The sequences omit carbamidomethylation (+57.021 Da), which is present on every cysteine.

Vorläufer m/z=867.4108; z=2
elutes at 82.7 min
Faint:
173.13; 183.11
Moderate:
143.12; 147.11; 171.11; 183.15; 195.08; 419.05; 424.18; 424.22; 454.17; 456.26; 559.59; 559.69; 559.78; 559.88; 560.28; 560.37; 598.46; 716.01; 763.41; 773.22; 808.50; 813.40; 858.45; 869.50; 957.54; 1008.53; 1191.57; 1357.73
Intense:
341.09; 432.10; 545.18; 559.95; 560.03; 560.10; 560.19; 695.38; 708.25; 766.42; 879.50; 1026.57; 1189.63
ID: (-17.03)-QCCLYFIAPSGHGLK 99%
Calculated monoisotopic mass: 1732.8065 Da
Protein: Septin-7 (SEPTIN7, Q16181)
Organism: Homo sapiens
Precursor neutral mass: 1732.807 Da
Residues the ladder does not order: Q1-C3, P9-L14
Ions assigned: 147.11 = y1; 695.38 = y7; 766.42 = y8; 879.50 = y9; 1026.57 = y10; 1189.63 = y11; 432.10 = b3; 545.18 = b4; 708.25 = b5; 424.22 = LYF internal

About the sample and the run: The sample is from Homo sapiens. Recorded for this sample: strain: NB4; material: cells; medium: RPMI-1640; method: label-free nanoLC-MS/MS, Q Exactive, Top10 HCD. Fragmented using HCD.